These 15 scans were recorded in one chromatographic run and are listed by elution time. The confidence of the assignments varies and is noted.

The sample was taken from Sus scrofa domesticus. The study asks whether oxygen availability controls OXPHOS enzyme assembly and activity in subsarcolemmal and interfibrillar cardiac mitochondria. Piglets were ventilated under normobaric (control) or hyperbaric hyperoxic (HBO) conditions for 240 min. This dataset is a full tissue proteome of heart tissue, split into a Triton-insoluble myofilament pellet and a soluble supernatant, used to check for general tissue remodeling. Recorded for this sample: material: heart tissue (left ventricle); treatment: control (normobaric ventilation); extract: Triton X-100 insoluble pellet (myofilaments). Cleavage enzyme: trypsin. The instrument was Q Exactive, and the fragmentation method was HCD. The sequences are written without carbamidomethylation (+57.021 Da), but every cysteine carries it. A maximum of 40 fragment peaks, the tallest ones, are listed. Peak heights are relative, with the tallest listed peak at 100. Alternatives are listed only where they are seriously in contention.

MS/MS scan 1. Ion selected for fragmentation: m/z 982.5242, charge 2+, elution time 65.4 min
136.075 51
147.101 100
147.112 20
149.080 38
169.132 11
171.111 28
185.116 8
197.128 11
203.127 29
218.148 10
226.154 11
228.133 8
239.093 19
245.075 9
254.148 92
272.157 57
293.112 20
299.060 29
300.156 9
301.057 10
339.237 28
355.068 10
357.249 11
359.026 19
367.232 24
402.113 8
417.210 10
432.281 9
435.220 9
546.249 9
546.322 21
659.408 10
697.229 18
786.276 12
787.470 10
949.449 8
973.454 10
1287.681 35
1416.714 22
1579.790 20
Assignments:
* 147.112 = y1 +K
* 218.148 = y2 +A
* 432.281 = y4 +TI
* 546.322 = y5 +N
* 659.408 = y6 +L
* 787.470 = y7 +Q
* 1287.681 = y12
* 1416.714 = y13 +E
* 1579.790 = y14 +Y
* 171.111 = b2 +IG
* 272.157 = b3 +T
* 254.148 = b3-H2O
* 367.232 = b4-H2O
* 228.133 = int NI
* 293.112 = int YE
* 435.220 = int GTIY
* 136.075 = Y immonium
Assignment: IGTIYEGTS[Formyl]NIQLNTIAK
Probability correct: 60%
Lower-ranked matches: IGTIYEGT[Formyl]SNIQLNTIAK (30%)
The fragments leave the site open.

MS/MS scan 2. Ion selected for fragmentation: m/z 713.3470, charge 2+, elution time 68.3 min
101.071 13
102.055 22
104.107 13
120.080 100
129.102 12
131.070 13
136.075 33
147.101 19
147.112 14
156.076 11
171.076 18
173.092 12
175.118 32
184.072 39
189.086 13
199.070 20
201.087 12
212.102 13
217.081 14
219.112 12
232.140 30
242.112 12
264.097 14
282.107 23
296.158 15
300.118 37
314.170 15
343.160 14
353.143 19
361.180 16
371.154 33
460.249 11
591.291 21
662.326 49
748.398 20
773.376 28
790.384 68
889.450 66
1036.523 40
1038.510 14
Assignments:
* 175.118 = y1 +R
* 232.140 = y2 +G
* 361.180 = y3 +E
* 460.249 = y4 +V
* 591.291 = y5 +M
* 662.326 = y6 +A
* 790.384 = y7 +Q
* 889.450 = y8 +V
* 1036.523 = y9 +F
* 217.081 = b2 +ES
* 199.070 = b2-H2O
* 300.118 = b3-H2O
* 371.154 = b4-H2O
* 102.055 = a1
* 189.086 = a2
* 173.092 = int TA
* 219.112 = int AF
* 101.071 = Q immonium
* 120.080 = F immonium
Assignment: ESTAFVQAMVEGR via the M+1 peak
Probability correct: 99%
PTMs: none
Backbone bonds with an ion: 10 of 12
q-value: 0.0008

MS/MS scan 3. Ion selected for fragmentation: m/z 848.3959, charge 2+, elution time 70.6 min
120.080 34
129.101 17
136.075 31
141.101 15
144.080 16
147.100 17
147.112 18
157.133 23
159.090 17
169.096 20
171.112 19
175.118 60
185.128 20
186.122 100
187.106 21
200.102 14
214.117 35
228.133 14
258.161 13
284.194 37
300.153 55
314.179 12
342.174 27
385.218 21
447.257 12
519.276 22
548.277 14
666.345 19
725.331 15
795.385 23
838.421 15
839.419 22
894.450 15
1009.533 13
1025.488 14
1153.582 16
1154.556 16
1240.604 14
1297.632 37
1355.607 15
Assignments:
* 147.112 = y1 +K
* 519.276 = y5
* 666.345 = y6 +F
* 795.385 = y7 +E
* 894.450 = y8 +V
* 1025.488 = y9 +M
* 214.117 = b2 +NV
* 342.174 = b3 +Q
* 129.101 = y1-H2O
* 186.122 = a2
* 314.179 = a3
* 120.080 = F immonium
Assignment: NVQAEEMVEFSS[Formyl]GLK
Probability correct: 45%
Lower-ranked matches: NVQAEEMVEFS[Formyl]SGLK (45%)
The fragments leave the site open.

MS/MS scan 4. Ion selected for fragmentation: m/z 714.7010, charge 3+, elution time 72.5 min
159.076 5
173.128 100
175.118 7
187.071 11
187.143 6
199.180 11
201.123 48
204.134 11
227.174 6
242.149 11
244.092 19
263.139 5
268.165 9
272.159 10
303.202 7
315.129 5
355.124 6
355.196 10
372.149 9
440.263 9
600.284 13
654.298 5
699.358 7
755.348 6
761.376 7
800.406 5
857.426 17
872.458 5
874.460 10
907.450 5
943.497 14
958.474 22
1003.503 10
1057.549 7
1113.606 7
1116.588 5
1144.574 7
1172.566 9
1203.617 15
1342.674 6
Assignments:
* 204.134 = y2 +GK
* 303.202 = y3 +V
* 440.263 = y4 +H
* 600.284 = y5 +C
* 699.358 = y6 +V
* 958.474 = y9 +TGT
* 1057.549 = y10 +V
* 1172.566 = y11 +S[Formyl]
* 201.123 = b2 +TV
* 272.159 = b3 +A
* 800.406 = b8
* 857.426 = b9 +G
* 1342.674 = b14
* 355.196 = b4-H2O
* 173.128 = a2
* 159.076 = int TG
* 187.071 = int GE
* 242.149 = int LQ
* 244.092 = int GEG
* 315.129 = int QGE
* 372.149 = int QGEG
Assignment: TVATLQGEGLS[Formyl]VTGTVCHVGK
Probability correct: 85%
PTMs: formylation on S11
Backbone bonds with an ion: 13 of 20
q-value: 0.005

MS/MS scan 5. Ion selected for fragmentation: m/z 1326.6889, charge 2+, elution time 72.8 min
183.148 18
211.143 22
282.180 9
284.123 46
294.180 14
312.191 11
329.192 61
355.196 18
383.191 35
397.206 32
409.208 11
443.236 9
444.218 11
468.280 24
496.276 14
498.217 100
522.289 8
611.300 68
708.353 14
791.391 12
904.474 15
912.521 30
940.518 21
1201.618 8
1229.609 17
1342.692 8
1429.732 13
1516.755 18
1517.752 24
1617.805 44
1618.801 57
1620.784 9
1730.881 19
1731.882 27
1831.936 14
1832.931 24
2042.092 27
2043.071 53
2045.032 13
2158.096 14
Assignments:
* 329.192 = y3 +GPR
* 443.236 = y4 +N
* 912.521 = y9
* 1229.609 = y12 +S[Formyl]SD
* 1342.692 = y13 +L
* 1429.732 = y14 +S
* 1516.755 = y15 +S
* 1617.805 = y16 +T
* 1730.881 = y17 +I
* 1831.936 = y18 +T
* 211.143 = b2 +IP
* 282.180 = b3 +A
* 397.206 = b4 +D
* 496.276 = b5 +V
* 611.300 = b6 +D
* 708.353 = b7 +P
* 904.474 = b9-H2O
* 183.148 = a2
* 468.280 = a5
* 284.123 = int PAD
* 294.180 = int PLT-H2O
* 312.191 = int PLT
* 383.191 = int PADV
* 498.217 = int PADVD
* 1517.752 = y15 M+1
* 1618.801 = y16 M+1
* 1731.882 = y17 M+1
* 1832.931 = y18 M+1
Assignment: IPADVDPLTITSSLS[Formyl]SDGVLTVNGPR
Probability correct: 35%
Lower-ranked matches: IPADVDPLTITSSLSS[Formyl]DGVLTVNGPR (35%); IPADVDPLTITSSLSSDGVLT[Formyl]VNGPR (20%)
The fragments leave the site open.

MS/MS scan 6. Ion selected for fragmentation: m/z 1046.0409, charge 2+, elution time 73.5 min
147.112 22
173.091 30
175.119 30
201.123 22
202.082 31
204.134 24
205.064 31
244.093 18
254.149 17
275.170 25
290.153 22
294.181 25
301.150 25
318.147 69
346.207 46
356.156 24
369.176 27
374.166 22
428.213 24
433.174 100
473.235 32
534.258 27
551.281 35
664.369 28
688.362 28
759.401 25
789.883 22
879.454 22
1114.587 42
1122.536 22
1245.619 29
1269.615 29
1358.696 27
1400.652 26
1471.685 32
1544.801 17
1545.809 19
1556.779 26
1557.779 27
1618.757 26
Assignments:
* 147.112 = y1 +K
* 204.134 = y2 +G
* 275.170 = y3 +A
* 346.207 = y4 +A
* 688.362 = y7 +NEV
* 759.401 = y8 +A
* 1114.587 = y12
* 1245.619 = y13 +M
* 1358.696 = y14 +L
* 1544.801 = y16 +SV
* 205.064 = b2 +M[Oxidation]G
* 318.147 = b3 +I
* 433.174 = b4 +D
* 254.149 = b3-CH4SO
* 369.176 = b4-CH4SO
* 290.153 = a3
* 201.123 = int IS
* 244.093 = int NE
* 428.213 = int IANE
* 1545.809 = y16 M+1
Assignment: M[Oxidation]GIDISVLMGANIANEVAAGK via the M+1 peak
Probability correct: 99%
PTMs: oxidation on M1
Backbone bonds with an ion: 13 of 20
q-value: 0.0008

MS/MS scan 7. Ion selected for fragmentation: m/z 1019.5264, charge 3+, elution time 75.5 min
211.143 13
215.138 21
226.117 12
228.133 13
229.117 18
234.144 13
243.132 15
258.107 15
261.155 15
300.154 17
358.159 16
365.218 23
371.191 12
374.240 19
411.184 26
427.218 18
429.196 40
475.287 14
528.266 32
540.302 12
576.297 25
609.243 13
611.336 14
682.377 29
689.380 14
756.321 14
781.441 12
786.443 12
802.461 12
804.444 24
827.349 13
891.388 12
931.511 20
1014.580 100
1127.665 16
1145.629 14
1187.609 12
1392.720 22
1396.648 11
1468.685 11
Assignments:
* 234.144 = y2 +SK
* 475.287 = y5 +AAV
* 804.444 = y8 +SEI
* 1014.580 = y10 +PI
* 1127.665 = y11 +L
* 229.117 = b2 +EV
* 358.159 = b3 +E
* 429.196 = b4 +A
* 528.266 = b5 +V
* 1396.648 = b12
* 411.184 = b4-H2O
* 211.143 = int IP
* 215.138 = int EI-CO
* 243.132 = int EI
* 300.154 = int VEA
* 427.218 = int PISE
* 540.302 = int PISEI
* 609.243 = int PDHCV
* 611.336 = int PISEIA
Assignment: EVEAVIPDHCVFASNTSALPISEIAAVSK via the M+2 peak
Probability correct: 85%
PTMs: only the fixed ones
Backbone bonds with an ion: 10 of 28
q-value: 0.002

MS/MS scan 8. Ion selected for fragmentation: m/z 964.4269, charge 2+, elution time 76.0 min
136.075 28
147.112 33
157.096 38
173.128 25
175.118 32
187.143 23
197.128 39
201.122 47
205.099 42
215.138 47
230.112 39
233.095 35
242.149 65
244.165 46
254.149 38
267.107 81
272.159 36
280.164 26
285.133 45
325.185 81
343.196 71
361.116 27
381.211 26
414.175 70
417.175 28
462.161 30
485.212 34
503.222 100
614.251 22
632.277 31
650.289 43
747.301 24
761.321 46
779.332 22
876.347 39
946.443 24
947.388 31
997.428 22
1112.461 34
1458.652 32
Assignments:
* 503.222 = y4
* 650.289 = y5 +F
* 779.332 = y6 +E
* 997.428 = y8 +AF
* 1112.461 = y9 +D
* 242.149 = b3 +AGL
* 343.196 = b4 +T
* 485.212 = y4-H2O
* 632.277 = y5-H2O
* 761.321 = y6-H2O
* 325.185 = b4-H2O
* 254.149 = int GLT-H2O
* 272.159 = int GLT
* 361.116 = int MND
* 414.175 = int EFH
* 462.161 = int TMND
Assignment: AGLTMNDIDAFEFHEAF
Probability correct: 90%
PTMs: none
Backbone bonds with an ion: 7 of 16
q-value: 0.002

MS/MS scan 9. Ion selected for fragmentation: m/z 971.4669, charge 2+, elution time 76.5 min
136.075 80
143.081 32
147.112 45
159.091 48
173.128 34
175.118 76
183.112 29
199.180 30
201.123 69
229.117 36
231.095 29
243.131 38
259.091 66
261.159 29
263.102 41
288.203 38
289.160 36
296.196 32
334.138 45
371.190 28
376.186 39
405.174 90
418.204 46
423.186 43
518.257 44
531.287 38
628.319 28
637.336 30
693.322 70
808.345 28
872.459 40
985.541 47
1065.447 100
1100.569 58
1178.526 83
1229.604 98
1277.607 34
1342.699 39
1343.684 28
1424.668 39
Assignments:
* 147.112 = y1 +K
* 693.322 = y6
* 808.345 = y7 +D
* 1065.447 = y10 +GAE
* 1178.526 = y11 +L
* 1277.607 = y12 +V
* 1424.668 = y13 +F
* 143.081 = b2 +AA
* 405.174 = b4 +FD
* 518.257 = b5 +I
* 334.138 = int AFD
* 371.190 = int LGAE
* 376.186 = int FDI
Assignment: AAFDIFVLGAEDGCIS[Formyl]TK
Probability correct: 60%
Lower-ranked matches: AAFDIFVLGAEDGCIST[Formyl]K (30%)
The fragments leave the site open.

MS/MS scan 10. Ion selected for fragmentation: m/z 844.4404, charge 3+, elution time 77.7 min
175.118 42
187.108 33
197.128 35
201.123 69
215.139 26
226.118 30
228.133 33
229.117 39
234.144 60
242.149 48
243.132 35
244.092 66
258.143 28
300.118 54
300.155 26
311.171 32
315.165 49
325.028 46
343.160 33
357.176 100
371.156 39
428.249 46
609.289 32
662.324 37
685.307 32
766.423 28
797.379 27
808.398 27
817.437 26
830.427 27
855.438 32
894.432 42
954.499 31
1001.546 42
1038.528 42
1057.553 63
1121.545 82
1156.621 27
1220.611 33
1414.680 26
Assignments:
* 234.144 = y2 +SK
* 609.289 = y5 +M[Oxidation]EV
* 1121.545 = y11
* 1220.611 = y12 +V
* 242.149 = b3 +LGA
* 357.176 = b4 +D
* 830.427 = y8-CH4SO
* 1057.553 = y11-CH4SO
* 1156.621 = y12-CH4SO
* 228.133 = int GGI
* 244.092 = int GAD
* 300.155 = int AVE
* 343.160 = int GADV
Assignment: LGADVTAVEFLGHVGGIGIDM[Oxidation]EVSK via the M+1 peak
Probability correct: 90%
PTMs: oxidation on M21
Backbone bonds with an ion: 6 of 24
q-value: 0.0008

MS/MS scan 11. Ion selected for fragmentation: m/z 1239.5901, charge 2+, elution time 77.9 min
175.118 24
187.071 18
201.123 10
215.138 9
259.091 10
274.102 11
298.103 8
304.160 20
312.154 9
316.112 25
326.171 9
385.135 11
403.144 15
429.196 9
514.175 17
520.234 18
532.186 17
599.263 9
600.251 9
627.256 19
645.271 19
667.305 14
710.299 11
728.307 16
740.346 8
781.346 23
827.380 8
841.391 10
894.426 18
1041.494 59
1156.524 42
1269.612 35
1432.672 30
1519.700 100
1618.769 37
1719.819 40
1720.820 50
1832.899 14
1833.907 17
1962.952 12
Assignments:
* 175.118 = y1 +R
* 304.160 = y2 +E
* 520.234 = y4 +SE
* 667.305 = y5 +F
* 781.346 = y6 +N
* 894.426 = y7 +L
* 1041.494 = y8 +F
* 1156.524 = y9 +D
* 1269.612 = y10 +I
* 1432.672 = y11 +Y
* 1519.700 = y12 +S
* 1618.769 = y13 +V
* 1719.819 = y14 +T
* 1832.899 = y15 +L
* 201.123 = b2 +IS
* 645.271 = b6
* 312.154 = b3-H2O
* 627.256 = b6-H2O
* 740.346 = b7-H2O
* 841.391 = b8-H2O
* 187.071 = int EG
* 215.138 = int LT
* 259.091 = int EE
* 274.102 = int SEG
* 298.103 = int EGE-H2O
* 316.112 = int EGE
* 403.144 = int SEGE
* 429.196 = int GEEL
* 1720.820 = y14 M+1
* 1833.907 = y15 M+1
Assignment: ISEGEELTVSYIDFLNFSEER via the M+1 peak
Probability correct: 99%
PTMs: none
Backbone bonds with an ion: 15 of 20
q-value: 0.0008

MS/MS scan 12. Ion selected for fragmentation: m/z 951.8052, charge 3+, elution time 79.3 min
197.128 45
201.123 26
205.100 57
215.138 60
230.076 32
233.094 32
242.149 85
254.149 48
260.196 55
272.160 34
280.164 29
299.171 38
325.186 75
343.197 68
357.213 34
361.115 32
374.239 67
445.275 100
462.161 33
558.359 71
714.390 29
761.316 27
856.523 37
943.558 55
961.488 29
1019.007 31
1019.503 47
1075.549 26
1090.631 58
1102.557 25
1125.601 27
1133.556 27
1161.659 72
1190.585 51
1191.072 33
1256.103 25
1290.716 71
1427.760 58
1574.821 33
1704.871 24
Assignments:
* 260.196 = y2 +LK
* 374.239 = y3 +N
* 445.275 = y4 +A
* 558.359 = y5 +L
* 856.523 = y8 +GQI
* 943.558 = y9 +S
* 1090.631 = y10 +F
* 1161.659 = y11 +A
* 1290.716 = y12 +E
* 1427.760 = y13 +H
* 714.390 = y13++
* 1574.821 = y14 +F
* 961.488 = y17++ +AFE
* 1019.007 = y18++ +D
* 1075.549 = y19++ +I
* 242.149 = b3 +AGL
* 343.197 = b4 +T
* 357.213 = y3-NH3
* 325.186 = b4-H2O
* 197.128 = int LT-H2O
* 205.100 = int TM-CO
* 215.138 = int LT
* 230.076 = int ND
* 233.094 = int TM
* 254.149 = int GLT-H2O
* 272.160 = int GLT
* 299.171 = int GQI
* 361.115 = int MND
* 462.161 = int TMND
* 1019.503 = y18++ M+1
Assignment: AGLTMNDIDAFEFHEAFSGQILANLK via the M+1 peak
Probability correct: 70%
Lower-ranked matches: AGLTMN[Deamidated]DIDAFEFHEAFSGQILANLK (30%)
The extra dalton could be deamidation or an isotope peak.

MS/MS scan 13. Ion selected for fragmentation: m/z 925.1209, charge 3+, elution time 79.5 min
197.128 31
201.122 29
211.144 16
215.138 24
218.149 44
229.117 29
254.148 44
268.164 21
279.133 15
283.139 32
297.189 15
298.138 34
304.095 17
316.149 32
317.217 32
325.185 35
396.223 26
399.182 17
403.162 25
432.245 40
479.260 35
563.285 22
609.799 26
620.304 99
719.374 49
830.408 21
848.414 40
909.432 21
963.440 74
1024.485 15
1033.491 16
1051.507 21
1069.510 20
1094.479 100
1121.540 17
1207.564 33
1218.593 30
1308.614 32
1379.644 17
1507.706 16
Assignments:
* 218.149 = y2 +AK
* 317.217 = y3 +V
* 432.245 = y4 +D
* 563.285 = y5 +M
* 620.304 = y6 +G
* 719.374 = y7 +V
* 848.414 = y8 +E
* 963.440 = y9 +D
* 1094.479 = y10 +M
* 1207.564 = y11 +L
* 1308.614 = y12 +T
* 1379.644 = y13 +A
* 1507.706 = y15 +GA
* 229.117 = b2 +LD
* 316.149 = b3 +S
* 1069.510 = b10
* 830.408 = y8-H2O
* 298.138 = b3-H2O
* 1051.507 = b10-H2O
* 201.122 = a2
* 197.128 = int PV
* 215.138 = int LT
* 254.148 = int PVG
* 304.095 = int GMD
* 325.185 = int PVGA
* 396.223 = int PVGAA
* 403.162 = int VGMD
Assignment: LDSLTTSFGFPVGAATLMDEVGMDVAK via the M+1 peak
Probability correct: 99%
PTMs: none
Backbone bonds with an ion: 16 of 26
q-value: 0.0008

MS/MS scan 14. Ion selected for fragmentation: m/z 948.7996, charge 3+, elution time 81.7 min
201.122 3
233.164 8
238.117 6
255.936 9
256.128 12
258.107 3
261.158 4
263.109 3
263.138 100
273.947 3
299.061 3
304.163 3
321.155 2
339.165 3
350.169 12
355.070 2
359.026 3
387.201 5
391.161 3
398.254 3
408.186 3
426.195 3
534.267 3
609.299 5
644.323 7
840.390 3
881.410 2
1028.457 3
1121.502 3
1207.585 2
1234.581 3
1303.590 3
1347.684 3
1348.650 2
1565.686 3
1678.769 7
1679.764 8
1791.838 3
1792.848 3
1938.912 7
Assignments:
* 263.138 = y2 +PF
* 350.169 = y3 +S
* 261.158 = b2 +LF
* 1121.502 = b9
* 1234.581 = b10 +L
* 1678.769 = b14
* 1791.838 = b15 +L
* 1938.912 = b16 +F
* 233.164 = a2
* 201.122 = int SL
* 238.117 = int PAS-H2O
* 256.128 = int PAS
* 391.161 = int FDQ
* 1679.764 = b14 M+1
* 1792.848 = b15 M+1
Assignment: LFDQFFGEHLLESDLFPASTSLSPF
Probability correct: 90%
PTMs: none
Backbone bonds with an ion: 8 of 24
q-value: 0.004

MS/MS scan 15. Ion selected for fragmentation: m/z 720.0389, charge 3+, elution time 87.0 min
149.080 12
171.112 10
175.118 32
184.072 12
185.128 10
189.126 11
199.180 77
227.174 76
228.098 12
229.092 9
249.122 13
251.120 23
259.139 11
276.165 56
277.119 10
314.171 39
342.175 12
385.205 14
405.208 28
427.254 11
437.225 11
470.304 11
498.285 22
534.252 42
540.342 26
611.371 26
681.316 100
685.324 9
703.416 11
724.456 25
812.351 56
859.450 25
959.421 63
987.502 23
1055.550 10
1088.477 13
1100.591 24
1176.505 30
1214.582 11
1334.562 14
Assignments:
* 175.118 = y1 +R
* 276.165 = y2 +T
* 405.208 = y3 +E
* 534.252 = y4 +E
* 681.316 = y5 +F
* 812.351 = y6 +M
* 959.421 = y7 +F
* 1088.477 = y8 +E
* 227.174 = b2 +LL
* 540.342 = b5 +IAE
* 724.456 = b7 +LA
* 259.139 = y2-NH3
* 199.180 = a2
* 171.112 = int AV
* 185.128 = int IA
* 249.122 = int EF-CO
* 277.119 = int EF
* 314.171 = int IAE
* 385.205 = int AELA
* 427.254 = int LIAE
Assignment: LLIAELAVSASEFMFEETR via the M+2 peak
Probability correct: 99%
PTMs: none
Backbone bonds with an ion: 11 of 18
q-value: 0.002